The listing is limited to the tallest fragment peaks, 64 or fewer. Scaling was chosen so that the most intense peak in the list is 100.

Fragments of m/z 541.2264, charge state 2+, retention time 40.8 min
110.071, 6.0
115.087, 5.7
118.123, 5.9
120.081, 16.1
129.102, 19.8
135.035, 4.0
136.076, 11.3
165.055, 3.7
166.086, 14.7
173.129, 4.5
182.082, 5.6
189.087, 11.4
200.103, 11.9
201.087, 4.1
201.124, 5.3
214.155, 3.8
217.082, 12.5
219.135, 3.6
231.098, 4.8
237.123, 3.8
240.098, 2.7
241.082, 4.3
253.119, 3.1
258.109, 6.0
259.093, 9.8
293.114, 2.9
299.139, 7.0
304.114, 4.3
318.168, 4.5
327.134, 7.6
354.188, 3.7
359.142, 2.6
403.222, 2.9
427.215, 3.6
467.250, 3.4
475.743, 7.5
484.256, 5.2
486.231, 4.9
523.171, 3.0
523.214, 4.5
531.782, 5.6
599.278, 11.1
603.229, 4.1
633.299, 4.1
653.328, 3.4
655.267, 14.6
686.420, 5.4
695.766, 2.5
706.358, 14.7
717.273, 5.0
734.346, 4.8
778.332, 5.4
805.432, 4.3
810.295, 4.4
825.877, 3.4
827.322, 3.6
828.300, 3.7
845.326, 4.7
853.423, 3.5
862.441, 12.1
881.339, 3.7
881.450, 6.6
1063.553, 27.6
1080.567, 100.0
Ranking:
- SESPSDNQAF - high
Modified residues: none
Monoisotopic mass: 1080.4360 Da
Precursor mass error: +2.1 ppm
Intensity explained: 18%
Bonds covered: 6 of 9
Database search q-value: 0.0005
Order not fixed by the main ion series: S1-E2, P4-D6
What each peak is: y1 (166.086); y2 (237.123); y7 (778.332); b2 (217.082); b3 (304.114); b6 (603.229); b7 (717.273); b8 (845.326); b8-H2O (827.322); b8-NH3 (828.300); a2 (189.087); imm F (120.081)

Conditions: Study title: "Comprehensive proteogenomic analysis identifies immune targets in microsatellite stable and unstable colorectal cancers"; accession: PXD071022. The analysed material came from Homo sapiens. Experimental condition: material: primary tumor tissue (colon); clinical group: colorectal signet ring cell carcinoma; extract: HLA class I peptides (W6/32 immunoprecipitation). Peptides analyzed as is, no protease digest. Data were collected on Orbitrap Ascend.